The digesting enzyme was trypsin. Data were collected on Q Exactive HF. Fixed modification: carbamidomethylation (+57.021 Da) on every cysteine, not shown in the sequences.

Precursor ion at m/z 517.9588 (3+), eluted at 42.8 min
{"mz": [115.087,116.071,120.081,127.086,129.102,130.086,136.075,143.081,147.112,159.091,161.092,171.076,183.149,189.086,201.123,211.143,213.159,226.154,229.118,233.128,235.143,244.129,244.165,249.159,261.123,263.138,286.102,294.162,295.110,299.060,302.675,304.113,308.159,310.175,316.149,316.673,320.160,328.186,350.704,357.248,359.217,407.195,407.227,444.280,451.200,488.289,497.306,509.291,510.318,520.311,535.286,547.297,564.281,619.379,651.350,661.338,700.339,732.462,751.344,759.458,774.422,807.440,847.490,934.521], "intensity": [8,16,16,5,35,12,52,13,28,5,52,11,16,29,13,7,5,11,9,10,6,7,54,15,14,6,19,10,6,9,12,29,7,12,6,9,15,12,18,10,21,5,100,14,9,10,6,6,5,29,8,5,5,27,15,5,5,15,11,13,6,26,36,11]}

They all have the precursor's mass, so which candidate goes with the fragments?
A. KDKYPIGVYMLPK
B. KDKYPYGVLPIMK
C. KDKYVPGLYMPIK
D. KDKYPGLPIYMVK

Selected: A, KDKYPIGVYMLPK.

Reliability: 0.99
Peak annotations: 147.112: y1, 244.165: y2, 357.248: y3, 488.289: y4, 651.350: y5, 807.440: y7, 509.291: y9 2+, 244.129: b2, 535.286: b4, 316.673: b5 2+, 129.102: y1-H2O, 130.086: y1-NH3, 226.154: y2-H2O, 308.159: b5-NH3 2+, 320.160: int. GVY, 451.200: int. GVYM, 661.338: int. PIGVYM, 136.075: immonium Y